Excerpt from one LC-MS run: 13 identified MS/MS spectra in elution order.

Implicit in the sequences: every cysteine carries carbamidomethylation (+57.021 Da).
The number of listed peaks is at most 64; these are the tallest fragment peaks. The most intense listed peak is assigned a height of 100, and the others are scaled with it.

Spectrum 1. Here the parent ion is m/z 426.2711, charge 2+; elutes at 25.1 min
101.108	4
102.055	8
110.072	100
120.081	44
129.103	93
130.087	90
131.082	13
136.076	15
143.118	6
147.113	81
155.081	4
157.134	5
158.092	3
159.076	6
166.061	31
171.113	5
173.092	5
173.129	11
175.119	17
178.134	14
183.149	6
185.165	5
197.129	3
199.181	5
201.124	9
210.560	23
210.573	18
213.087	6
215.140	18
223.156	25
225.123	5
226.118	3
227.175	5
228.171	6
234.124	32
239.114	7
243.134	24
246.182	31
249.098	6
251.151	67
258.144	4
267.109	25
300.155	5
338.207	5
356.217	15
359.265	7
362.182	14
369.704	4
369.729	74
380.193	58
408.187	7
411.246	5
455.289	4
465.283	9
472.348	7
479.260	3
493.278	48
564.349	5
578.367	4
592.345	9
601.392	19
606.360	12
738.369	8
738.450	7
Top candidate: LHELLVK
Match probability: 0.99
Modifications: none; Molecular formula: C40H70N10O10; Share of listed intensity explained: 73%
Peak annotations:
| m/z | ion |
|---|---|
| 147.113 | y1 |
| 246.182 | y2 |
| 359.265 | y3 |
| 472.348 | y4 |
| 601.392 | y5 |
| 738.450 | y6 |
| 369.729 | y6(2+) |
| 251.151 | b2 |
| 380.193 | b3 |
| 493.278 | b4 |
| 606.360 | b5 |
| 129.103 | y1-H2O |
| 130.087 | y1-NH3 |
| 228.171 | y2-H2O |
| 362.182 | b3-H2O |
| 223.156 | a2 |
| 465.283 | a4 |
| 578.367 | a5 |
| 199.181 | int LL-CO |
| 215.140 | int EL-CO |
| 225.123 | int EL-H2O |
| 227.175 | int LL |
| 239.114 | int HE-CO |
| 243.134 | int EL |
| 249.098 | int HE-H2O |
| 267.109 | int HE |
| 338.207 | int ELL-H2O |
| 356.217 | int ELL |
| 455.289 | int ELLV |
| 101.108 | imm(K) |
| 102.055 | imm(E) |
| 110.072 | imm(H) |

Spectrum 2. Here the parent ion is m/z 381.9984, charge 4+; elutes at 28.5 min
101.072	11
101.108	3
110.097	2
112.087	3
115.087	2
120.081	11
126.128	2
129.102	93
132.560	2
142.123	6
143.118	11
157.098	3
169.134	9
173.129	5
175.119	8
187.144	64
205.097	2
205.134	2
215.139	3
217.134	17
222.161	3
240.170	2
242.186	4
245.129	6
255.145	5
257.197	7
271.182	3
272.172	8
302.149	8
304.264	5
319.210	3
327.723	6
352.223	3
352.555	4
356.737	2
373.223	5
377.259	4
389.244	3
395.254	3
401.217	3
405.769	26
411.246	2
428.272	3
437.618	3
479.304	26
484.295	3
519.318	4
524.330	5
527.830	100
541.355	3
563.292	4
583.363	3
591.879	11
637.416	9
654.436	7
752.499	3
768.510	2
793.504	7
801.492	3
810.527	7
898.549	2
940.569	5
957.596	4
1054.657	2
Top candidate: TLKKPFGVLIRPR
Match probability: 0.99
Modifications: none; Molecular formula: C72H125N21O15; Share of listed intensity explained: 85%
Peak annotations:
| m/z | ion |
|---|---|
| 175.119 | y1 |
| 272.172 | y2 |
| 428.272 | y3 |
| 541.355 | y4 |
| 271.182 | y4(2+) |
| 654.436 | y5 |
| 327.723 | y5(2+) |
| 377.259 | y6(2+) |
| 810.527 | y7 |
| 405.769 | y7(2+) |
| 957.596 | y8 |
| 479.304 | y8(2+) |
| 1054.657 | y9 |
| 527.830 | y9(2+) |
| 352.223 | y9(3+) |
| 591.879 | y10(2+) |
| 437.618 | y11(3+) |
| 356.737 | y12(4+) |
| 215.139 | b2 |
| 255.145 | y2-NH3 |
| 411.246 | y3-NH3 |
| 524.330 | y4-NH3 |
| 637.416 | y5-NH3 |
| 319.210 | y5-NH3(2+) |
| 793.504 | y7-NH3 |
| 940.569 | y8-NH3 |
| 519.318 | y9-NH3(2+) |
| 583.363 | y10-NH3(2+) |
| 187.144 | a2 |
| 129.102 | int GV-CO |
| 157.098 | int GV |
| 205.097 | int FG |
| 217.134 | int PF-CO |
| 242.186 | int LK |
| 245.129 | int PF |
| 257.197 | int KK |
| 302.149 | int PFG |
| 373.223 | int KPF |
| 401.217 | int PFGV |
| 101.108 | imm(K) |
| 112.087 | imm(R-NH3) |
| 120.081 | imm(F) |

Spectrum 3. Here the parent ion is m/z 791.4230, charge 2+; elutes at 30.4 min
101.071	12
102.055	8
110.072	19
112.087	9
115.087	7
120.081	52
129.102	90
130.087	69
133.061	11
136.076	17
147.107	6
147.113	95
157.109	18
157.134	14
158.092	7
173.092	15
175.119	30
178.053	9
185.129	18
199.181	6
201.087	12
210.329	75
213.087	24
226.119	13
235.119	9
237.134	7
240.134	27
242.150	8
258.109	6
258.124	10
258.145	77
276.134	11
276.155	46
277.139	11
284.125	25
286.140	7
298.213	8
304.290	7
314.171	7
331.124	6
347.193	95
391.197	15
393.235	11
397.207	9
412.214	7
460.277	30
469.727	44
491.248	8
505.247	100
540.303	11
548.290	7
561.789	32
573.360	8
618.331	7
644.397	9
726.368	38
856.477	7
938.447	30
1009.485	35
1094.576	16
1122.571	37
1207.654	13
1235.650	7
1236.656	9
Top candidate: RHVFGEPDALIAEK
Match probability: 0.99
Modifications: none; Molecular formula: C71H112N20O21; Share of listed intensity explained: 78%
Peak annotations:
| m/z | ion |
|---|---|
| 147.113 | y1 |
| 276.155 | y2 |
| 347.193 | y3 |
| 460.277 | y4 |
| 573.360 | y5 |
| 644.397 | y6 |
| 856.477 | y8 |
| 393.235 | b3 |
| 540.303 | b4 |
| 726.368 | b6 |
| 412.214 | b7(2+) |
| 938.447 | b8 |
| 469.727 | b8(2+) |
| 1009.485 | b9 |
| 505.247 | b9(2+) |
| 1122.571 | b10 |
| 561.789 | b10(2+) |
| 1235.650 | b11 |
| 618.331 | b11(2+) |
| 129.102 | y1-H2O |
| 130.087 | y1-NH3 |
| 258.145 | y2-H2O |
| 277.139 | b2-NH3 |
| 1094.576 | a10 |
| 1207.654 | a11 |
| 157.134 | int AL-CO |
| 173.092 | int AE-CO |
| 185.129 | int AL |
| 201.087 | int AE |
| 213.087 | int PD |
| 237.134 | int HV |
| 284.125 | int GEP |
| 298.213 | int ALI |
| 314.171 | int IAE |
| 397.207 | int PDAL |
| 102.055 | imm(E) |
| 110.072 | imm(H) |
| 112.087 | imm(R-NH3) |
| 120.081 | imm(F) |
| 1236.656 | b11+i |

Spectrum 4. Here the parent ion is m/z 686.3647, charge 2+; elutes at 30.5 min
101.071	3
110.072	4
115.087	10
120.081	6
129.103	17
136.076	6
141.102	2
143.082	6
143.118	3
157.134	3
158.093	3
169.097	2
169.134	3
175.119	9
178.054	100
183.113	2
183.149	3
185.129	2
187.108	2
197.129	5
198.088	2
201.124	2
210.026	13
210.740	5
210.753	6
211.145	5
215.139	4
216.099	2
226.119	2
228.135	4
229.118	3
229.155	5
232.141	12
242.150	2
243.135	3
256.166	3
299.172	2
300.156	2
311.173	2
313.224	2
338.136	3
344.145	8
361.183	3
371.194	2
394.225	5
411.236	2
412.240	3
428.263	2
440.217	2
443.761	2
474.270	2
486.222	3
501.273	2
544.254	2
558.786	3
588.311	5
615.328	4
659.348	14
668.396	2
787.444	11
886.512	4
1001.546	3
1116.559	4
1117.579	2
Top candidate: AALDDVKANIEGR
Match probability: 0.99
Modifications: none; Molecular formula: C57H98N18O21; Share of listed intensity explained: 33%
Peak annotations:
| m/z | ion |
|---|---|
| 175.119 | y1 |
| 232.141 | y2 |
| 361.183 | y3 |
| 474.270 | y4 |
| 588.311 | y5 |
| 659.348 | y6 |
| 787.444 | y7 |
| 394.225 | y7(2+) |
| 886.512 | y8 |
| 443.761 | y8(2+) |
| 1001.546 | y9 |
| 501.273 | y9(2+) |
| 1116.559 | y10 |
| 558.786 | y10(2+) |
| 615.328 | y11(2+) |
| 143.082 | b2 |
| 256.166 | b3 |
| 371.194 | b4 |
| 486.222 | b5 |
| 158.093 | y1-NH3 |
| 115.087 | a2 |
| 299.172 | int ANI |
| 300.156 | int ALD |
| 344.145 | int LDD |

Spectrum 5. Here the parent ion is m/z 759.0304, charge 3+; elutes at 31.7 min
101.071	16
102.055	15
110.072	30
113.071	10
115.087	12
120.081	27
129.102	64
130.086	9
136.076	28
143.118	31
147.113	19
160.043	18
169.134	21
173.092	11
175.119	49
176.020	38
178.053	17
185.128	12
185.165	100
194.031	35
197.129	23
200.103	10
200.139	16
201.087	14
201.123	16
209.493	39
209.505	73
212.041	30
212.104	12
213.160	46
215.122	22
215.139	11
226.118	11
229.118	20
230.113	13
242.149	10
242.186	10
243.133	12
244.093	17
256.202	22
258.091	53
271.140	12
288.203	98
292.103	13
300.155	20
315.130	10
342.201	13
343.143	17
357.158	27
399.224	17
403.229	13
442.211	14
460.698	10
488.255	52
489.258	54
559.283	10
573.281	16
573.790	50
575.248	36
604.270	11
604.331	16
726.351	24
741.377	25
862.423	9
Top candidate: LVEAADQLSDKYTDHADDLR
Match probability: 0.90
Modifications: none; Molecular formula: C96H151N27O37; Share of listed intensity explained: 29%
Peak annotations:
| m/z | ion |
|---|---|
| 175.119 | y1 |
| 288.203 | y2 |
| 403.229 | y3 |
| 726.351 | y6 |
| 213.160 | b2 |
| 342.201 | b3 |
| 185.165 | a2 |
| 300.155 | int VEA |
| 315.130 | int ADQ |
| 101.071 | imm(Q) |
| 102.055 | imm(E) |
| 110.072 | imm(H) |
| 136.076 | imm(Y) |

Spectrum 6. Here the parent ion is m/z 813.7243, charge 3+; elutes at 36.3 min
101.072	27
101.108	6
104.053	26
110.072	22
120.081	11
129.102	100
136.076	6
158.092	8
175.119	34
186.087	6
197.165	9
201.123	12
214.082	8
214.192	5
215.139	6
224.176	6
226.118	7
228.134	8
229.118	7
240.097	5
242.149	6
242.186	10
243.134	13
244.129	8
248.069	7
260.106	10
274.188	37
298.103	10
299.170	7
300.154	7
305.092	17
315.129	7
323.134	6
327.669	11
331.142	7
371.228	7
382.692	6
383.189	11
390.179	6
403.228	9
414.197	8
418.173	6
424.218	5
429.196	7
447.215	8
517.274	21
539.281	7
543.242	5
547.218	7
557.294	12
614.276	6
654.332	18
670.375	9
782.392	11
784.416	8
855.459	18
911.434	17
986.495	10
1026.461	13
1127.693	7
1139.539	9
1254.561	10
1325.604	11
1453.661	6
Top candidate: KLEADINAMQADLDEQHNEVR
Match probability: 0.99
Modifications: none; Molecular formula: C100H163N31O38S; Share of listed intensity explained: 68%
Peak annotations:
| m/z | ion |
|---|---|
| 175.119 | y1 |
| 274.188 | y2 |
| 403.228 | y3 |
| 517.274 | y4 |
| 654.332 | y5 |
| 327.669 | y5(2+) |
| 782.392 | y6 |
| 911.434 | y7 |
| 1026.461 | y8 |
| 1139.539 | y9 |
| 1254.561 | y10 |
| 1325.604 | y11 |
| 1453.661 | y12 |
| 242.186 | b2 |
| 371.228 | b3 |
| 557.294 | b5 |
| 670.375 | b6 |
| 784.416 | b7 |
| 855.459 | b8 |
| 986.495 | b9 |
| 158.092 | y1-NH3 |
| 382.692 | y6-H2O(2+) |
| 383.189 | y6-NH3(2+) |
| 447.215 | y7-H2O(2+) |
| 224.176 | b2-H2O |
| 539.281 | b5-H2O |
| 101.108 | a1 |
| 214.192 | a2 |
| 186.087 | int NA |
| 201.123 | int DI-CO |
| 215.139 | int LE-CO |
| 228.134 | int IN |
| 229.118 | int DI |
| 243.134 | int LE |
| 260.106 | int MQ |
| 299.170 | int INA |
| 300.154 | int ADI |
| 315.129 | int QAD |
| 331.142 | int AMQ |
| 414.197 | int ADIN |
| 429.196 | int LEAD |
| 101.072 | imm(Q) |
| 104.053 | imm(M) |
| 110.072 | imm(H) |

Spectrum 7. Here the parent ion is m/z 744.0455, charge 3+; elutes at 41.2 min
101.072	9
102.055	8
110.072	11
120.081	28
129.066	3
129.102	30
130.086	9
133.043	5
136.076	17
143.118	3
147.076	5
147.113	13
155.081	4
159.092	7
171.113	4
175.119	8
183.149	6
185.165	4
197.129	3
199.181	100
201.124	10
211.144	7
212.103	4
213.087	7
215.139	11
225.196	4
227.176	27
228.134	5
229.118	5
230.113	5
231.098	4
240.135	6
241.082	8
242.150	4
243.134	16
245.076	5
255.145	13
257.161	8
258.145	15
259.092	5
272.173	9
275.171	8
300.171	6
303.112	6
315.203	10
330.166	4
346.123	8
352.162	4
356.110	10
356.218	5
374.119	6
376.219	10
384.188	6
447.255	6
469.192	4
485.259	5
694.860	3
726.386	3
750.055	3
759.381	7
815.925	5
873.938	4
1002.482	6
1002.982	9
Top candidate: LIEEDLEQTEGRLQEATQK
Match probability: 0.99
Modifications: none; Molecular formula: C93H156N26O37; Share of listed intensity explained: 50%
Peak annotations:
| m/z | ion |
|---|---|
| 147.113 | y1 |
| 275.171 | y2 |
| 376.219 | y3 |
| 447.255 | y4 |
| 694.860 | y12(2+) |
| 759.381 | y13(2+) |
| 815.925 | y14(2+) |
| 1002.482 | y17(2+) |
| 227.176 | b2 |
| 356.218 | b3 |
| 485.259 | b4 |
| 129.102 | y1-H2O |
| 130.086 | y1-NH3 |
| 257.161 | y2-H2O |
| 258.145 | y2-NH3 |
| 199.181 | a2 |
| 356.110 | int EED-H2O |
| 374.119 | int EED |
| 101.072 | imm(Q) |
| 102.055 | imm(E) |
| 1002.982 | y17(2+)+i |

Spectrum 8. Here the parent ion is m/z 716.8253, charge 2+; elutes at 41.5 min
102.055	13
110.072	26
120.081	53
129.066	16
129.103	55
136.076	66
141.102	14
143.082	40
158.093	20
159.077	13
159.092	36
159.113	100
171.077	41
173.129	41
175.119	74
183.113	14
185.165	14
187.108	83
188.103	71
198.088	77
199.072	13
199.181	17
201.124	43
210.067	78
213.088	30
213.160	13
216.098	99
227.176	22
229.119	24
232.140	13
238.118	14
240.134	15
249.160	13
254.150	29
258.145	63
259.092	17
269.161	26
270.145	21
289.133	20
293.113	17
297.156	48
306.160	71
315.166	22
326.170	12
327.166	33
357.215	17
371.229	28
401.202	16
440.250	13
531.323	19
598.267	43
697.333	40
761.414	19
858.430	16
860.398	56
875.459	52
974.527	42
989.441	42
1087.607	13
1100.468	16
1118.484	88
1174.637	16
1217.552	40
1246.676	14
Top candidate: NTVEEYVYEMR
Match probability: 0.99
Modifications: none; Molecular formula: C62H93N15O22S; Share of listed intensity explained: 48%
Peak annotations:
| m/z | ion |
|---|---|
| 175.119 | y1 |
| 306.160 | y2 |
| 598.267 | y4 |
| 697.333 | y5 |
| 860.398 | y6 |
| 989.441 | y7 |
| 1118.484 | y8 |
| 1217.552 | y9 |
| 216.098 | b2 |
| 315.166 | b3 |
| 158.093 | y1-NH3 |
| 289.133 | y2-NH3 |
| 1100.468 | y8-H2O |
| 198.088 | b2-H2O |
| 199.072 | b2-NH3 |
| 297.156 | b3-H2O |
| 188.103 | a2 |
| 173.129 | int TV-CO |
| 183.113 | int TV-H2O |
| 201.124 | int TV |
| 229.119 | int VE |
| 259.092 | int EE |
| 293.113 | int EY |
| 102.055 | imm(E) |
| 136.076 | imm(Y) |

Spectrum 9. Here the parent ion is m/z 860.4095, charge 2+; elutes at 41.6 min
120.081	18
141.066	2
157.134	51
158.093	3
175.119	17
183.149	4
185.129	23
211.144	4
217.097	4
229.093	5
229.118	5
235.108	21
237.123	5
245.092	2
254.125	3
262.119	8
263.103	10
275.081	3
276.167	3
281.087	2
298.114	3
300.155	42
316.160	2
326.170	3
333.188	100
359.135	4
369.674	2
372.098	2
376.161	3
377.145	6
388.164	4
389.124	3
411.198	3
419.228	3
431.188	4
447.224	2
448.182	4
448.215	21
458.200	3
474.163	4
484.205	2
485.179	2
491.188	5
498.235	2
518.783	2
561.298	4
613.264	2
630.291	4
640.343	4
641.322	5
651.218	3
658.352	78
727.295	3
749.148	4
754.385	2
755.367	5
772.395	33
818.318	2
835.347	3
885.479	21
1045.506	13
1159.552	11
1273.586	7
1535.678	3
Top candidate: AIDFNNCLNPIDGTR
Match probability: 0.99
Modifications: only the fixed ones; Molecular formula: C72H114N22O25S; Share of listed intensity explained: 89%
Peak annotations:
| m/z | ion |
|---|---|
| 175.119 | y1 |
| 276.167 | y2 |
| 333.188 | y3 |
| 448.215 | y4 |
| 561.298 | y5 |
| 658.352 | y6 |
| 772.395 | y7 |
| 885.479 | y8 |
| 1045.506 | y9 |
| 1159.552 | y10 |
| 1273.586 | y11 |
| 1535.678 | y13 |
| 185.129 | b2 |
| 300.155 | b3 |
| 447.224 | b4 |
| 835.347 | b7 |
| 158.093 | y1-NH3 |
| 316.160 | y3-NH3 |
| 431.188 | y4-NH3 |
| 640.343 | y6-H2O |
| 641.322 | y6-NH3 |
| 754.385 | y7-H2O |
| 755.367 | y7-NH3 |
| 818.318 | b7-NH3 |
| 157.134 | a2 |
| 419.228 | a4 |
| 183.149 | int PI-CO |
| 211.144 | int PI |
| 229.093 | int NN |
| 229.118 | int ID |
| 235.108 | int DF-CO |
| 262.119 | int FN |
| 263.103 | int DF |
| 275.081 | int NC |
| 326.170 | int PID |
| 376.161 | int FNN |
| 377.145 | int DFN |
| 388.164 | int NCL |
| 389.124 | int NNC |
| 491.188 | int DFNN |
| 120.081 | imm(F) |

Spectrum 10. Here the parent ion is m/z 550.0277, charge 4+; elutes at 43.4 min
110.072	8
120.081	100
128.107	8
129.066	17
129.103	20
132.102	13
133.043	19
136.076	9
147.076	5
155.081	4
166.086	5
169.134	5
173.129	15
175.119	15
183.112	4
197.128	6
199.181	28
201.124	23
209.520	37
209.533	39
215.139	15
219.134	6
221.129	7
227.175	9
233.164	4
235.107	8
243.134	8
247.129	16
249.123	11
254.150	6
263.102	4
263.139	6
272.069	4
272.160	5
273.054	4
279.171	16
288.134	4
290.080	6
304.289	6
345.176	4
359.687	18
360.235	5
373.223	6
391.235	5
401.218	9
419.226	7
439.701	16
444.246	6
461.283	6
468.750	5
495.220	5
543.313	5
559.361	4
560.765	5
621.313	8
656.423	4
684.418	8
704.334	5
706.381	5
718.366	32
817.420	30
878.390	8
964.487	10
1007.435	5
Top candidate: IIRFGDDFLLECPCTGKR
Match probability: 0.99
Modifications: only the fixed ones; Molecular formula: C96H153N27O28S2; Share of listed intensity explained: 49%
Peak annotations:
| m/z | ion |
|---|---|
| 175.119 | y1 |
| 360.235 | y3 |
| 461.283 | y4 |
| 621.313 | y5 |
| 718.366 | y6 |
| 359.687 | y6(2+) |
| 878.390 | y7 |
| 439.701 | y7(2+) |
| 1007.435 | y8 |
| 560.765 | y9(2+) |
| 227.175 | b2 |
| 817.420 | b7 |
| 964.487 | b8 |
| 495.220 | y8-H2O(2+) |
| 199.181 | a2 |
| 215.139 | int LE-CO |
| 235.107 | int DF-CO |
| 243.134 | int LE |
| 263.102 | int DF |
| 272.069 | int EC-H2O |
| 290.080 | int EC |
| 120.081 | imm(F) |
| 133.043 | imm(C(cam)) |

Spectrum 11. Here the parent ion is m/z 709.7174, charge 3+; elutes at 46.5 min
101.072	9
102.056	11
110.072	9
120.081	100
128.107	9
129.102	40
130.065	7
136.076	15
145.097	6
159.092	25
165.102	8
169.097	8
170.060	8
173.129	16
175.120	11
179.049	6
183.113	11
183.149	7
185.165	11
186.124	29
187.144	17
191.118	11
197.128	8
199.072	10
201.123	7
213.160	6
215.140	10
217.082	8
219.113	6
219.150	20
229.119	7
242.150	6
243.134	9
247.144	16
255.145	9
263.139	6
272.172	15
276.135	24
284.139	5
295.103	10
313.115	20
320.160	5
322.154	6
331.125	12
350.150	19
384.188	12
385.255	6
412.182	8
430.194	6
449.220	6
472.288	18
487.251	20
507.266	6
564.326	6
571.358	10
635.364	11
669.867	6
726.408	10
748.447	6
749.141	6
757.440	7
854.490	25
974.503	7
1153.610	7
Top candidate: ESNVFVIGKGNQPWVSLPR
Match probability: 0.99
Modifications: none; Molecular formula: C97H151N27O27; Share of listed intensity explained: 57%
Peak annotations:
| m/z | ion |
|---|---|
| 175.120 | y1 |
| 272.172 | y2 |
| 385.255 | y3 |
| 472.288 | y4 |
| 571.358 | y5 |
| 757.440 | y6 |
| 854.490 | y7 |
| 1153.610 | y10 |
| 669.867 | y12(2+) |
| 726.408 | y13(2+) |
| 217.082 | b2 |
| 331.125 | b3 |
| 430.194 | b4 |
| 255.145 | y2-NH3 |
| 199.072 | b2-H2O |
| 313.115 | b3-H2O |
| 412.182 | b4-H2O |
| 102.056 | a1 |
| 173.129 | int SL-CO |
| 183.113 | int SL-H2O |
| 185.165 | int VI-CO |
| 186.124 | int GK |
| 201.123 | int SL |
| 213.160 | int VI |
| 219.150 | int VF-CO |
| 247.144 | int VF |
| 284.139 | int PW |
| 101.072 | imm(Q) |
| 120.081 | imm(F) |
| 159.092 | imm(W) |

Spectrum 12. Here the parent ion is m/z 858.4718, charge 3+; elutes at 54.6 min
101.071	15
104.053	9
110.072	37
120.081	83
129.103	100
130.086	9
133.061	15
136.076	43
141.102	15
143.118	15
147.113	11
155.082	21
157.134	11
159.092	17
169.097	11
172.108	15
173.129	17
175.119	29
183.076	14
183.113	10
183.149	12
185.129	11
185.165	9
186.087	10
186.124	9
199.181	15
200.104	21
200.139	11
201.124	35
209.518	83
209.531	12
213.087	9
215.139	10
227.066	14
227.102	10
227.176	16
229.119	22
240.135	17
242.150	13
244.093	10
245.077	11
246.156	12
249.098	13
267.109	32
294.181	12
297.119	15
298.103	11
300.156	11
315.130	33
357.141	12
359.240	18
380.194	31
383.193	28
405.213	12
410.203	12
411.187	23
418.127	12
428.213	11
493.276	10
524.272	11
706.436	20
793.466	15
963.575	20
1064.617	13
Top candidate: QADILLANSLDLGNATGLSPHLLAR
Match probability: 0.90
Modifications: none; Molecular formula: C112H189N33O36; Share of listed intensity explained: 29%
Peak annotations:
| m/z | ion |
|---|---|
| 175.119 | y1 |
| 246.156 | y2 |
| 359.240 | y3 |
| 706.436 | y6 |
| 793.466 | y7 |
| 963.575 | y9 |
| 1064.617 | y10 |
| 200.104 | b2 |
| 315.130 | b3 |
| 428.213 | b4 |
| 183.076 | b2-NH3 |
| 297.119 | b3-H2O |
| 298.103 | b3-NH3 |
| 410.203 | b4-H2O |
| 411.187 | b4-NH3 |
| 524.272 | b5-NH3 |
| 101.071 | a1 |
| 172.108 | a2 |
| 300.156 | int ADI |
| 110.072 | imm(H) |

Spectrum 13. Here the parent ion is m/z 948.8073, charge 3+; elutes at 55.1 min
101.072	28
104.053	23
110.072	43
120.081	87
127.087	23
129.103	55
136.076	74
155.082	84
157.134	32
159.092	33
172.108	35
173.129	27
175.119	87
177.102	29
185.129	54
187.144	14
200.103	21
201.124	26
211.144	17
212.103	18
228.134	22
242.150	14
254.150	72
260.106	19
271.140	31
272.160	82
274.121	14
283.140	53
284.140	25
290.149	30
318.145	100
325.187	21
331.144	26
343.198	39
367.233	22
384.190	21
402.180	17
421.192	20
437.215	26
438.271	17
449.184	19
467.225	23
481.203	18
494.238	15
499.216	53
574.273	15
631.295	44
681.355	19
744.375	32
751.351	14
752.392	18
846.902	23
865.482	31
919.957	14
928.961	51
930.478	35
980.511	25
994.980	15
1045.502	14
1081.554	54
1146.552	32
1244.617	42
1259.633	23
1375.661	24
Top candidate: LASLAMQAAMPGQTDVLTDSVLGHFDR
Match probability: 0.99
Modifications: none; Molecular formula: C122H198N34O40S2; Share of listed intensity explained: 52%
Peak annotations:
| m/z | ion |
|---|---|
| 175.119 | y1 |
| 290.149 | y2 |
| 437.215 | y3 |
| 574.273 | y4 |
| 631.295 | y5 |
| 744.375 | y6 |
| 930.478 | y8 |
| 1045.502 | y9 |
| 1146.552 | y10 |
| 1259.633 | y11 |
| 928.961 | y17(2+) |
| 185.129 | b2 |
| 272.160 | b3 |
| 919.957 | y17-H2O(2+) |
| 254.150 | b3-H2O |
| 367.233 | b4-H2O |
| 438.271 | b5-H2O |
| 157.134 | a2 |
| 271.140 | int QAA |
| 274.121 | int AAM |
| 283.140 | int PGQ |
| 331.144 | int AMQ |
| 343.198 | int ASLA |
| 384.190 | int PGQT |
| 402.180 | int AMQA |
| 499.216 | int PGQTD |
| 101.072 | imm(Q) |
| 104.053 | imm(M) |
| 110.072 | imm(H) |
| 120.081 | imm(F) |
Probably co-isolated: GFPGYMYTDLATIYER (2+, m/z 948.94): y3 467.225, y5 681.355, y6 752.392, y7 865.482, y8 980.511, y9 1081.554, y10 1244.617, y11 1375.661

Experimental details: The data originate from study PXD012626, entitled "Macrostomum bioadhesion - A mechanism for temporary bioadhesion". Sampled organism(s): Macrostomum lignano. Enzyme used for proteolysis: trypsin. Fragment spectra were generated by HCD and measured on Q Exactive.